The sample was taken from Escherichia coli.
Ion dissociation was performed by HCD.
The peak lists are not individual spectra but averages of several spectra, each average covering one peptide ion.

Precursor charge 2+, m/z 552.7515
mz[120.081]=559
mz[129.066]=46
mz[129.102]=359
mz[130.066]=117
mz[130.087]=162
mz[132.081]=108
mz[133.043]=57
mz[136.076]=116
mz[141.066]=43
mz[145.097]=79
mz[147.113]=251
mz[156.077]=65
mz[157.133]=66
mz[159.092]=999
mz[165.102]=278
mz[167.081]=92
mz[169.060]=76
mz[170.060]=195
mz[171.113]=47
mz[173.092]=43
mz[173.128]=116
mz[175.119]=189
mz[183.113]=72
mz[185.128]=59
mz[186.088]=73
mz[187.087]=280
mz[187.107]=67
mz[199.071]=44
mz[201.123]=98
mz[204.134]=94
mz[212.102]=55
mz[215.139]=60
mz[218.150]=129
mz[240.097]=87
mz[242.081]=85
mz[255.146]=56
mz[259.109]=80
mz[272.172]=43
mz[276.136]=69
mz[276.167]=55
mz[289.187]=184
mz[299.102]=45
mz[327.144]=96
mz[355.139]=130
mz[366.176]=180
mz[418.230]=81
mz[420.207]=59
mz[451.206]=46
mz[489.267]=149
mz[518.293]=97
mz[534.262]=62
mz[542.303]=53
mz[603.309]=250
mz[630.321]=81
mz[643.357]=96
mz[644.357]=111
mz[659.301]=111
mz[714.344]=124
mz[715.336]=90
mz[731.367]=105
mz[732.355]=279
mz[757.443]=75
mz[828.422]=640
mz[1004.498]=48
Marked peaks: 147.113 (y1 +K) | 218.150 (y2 +A) | 289.187 (y3 +A) | 418.230 (y4 +E) | 489.267 (y5 +A) | 603.309 (y6 +N) | 732.355 (y7 +E) | 129.102 (y1-H2O) | 130.087 (y1-NH3) | 201.123 (y2-NH3) | 714.344 (y7-H2O) | 451.206 (y8-NH3^2) | 169.060 (b2-H2O) | 355.139 (b3-H2O) | 159.092 (imm(W)) | 715.336 (y7-H2O 13C)
Top hit: EGWENAEAAK, probability 99%
Modifications: none
Elemental formula: C47H69N13O18
Calculated mass: 1103.4884 Da
Cleavages seen: 7 of 9
From protein: Inorganic pyrophosphatase (ppa, P0A7A9)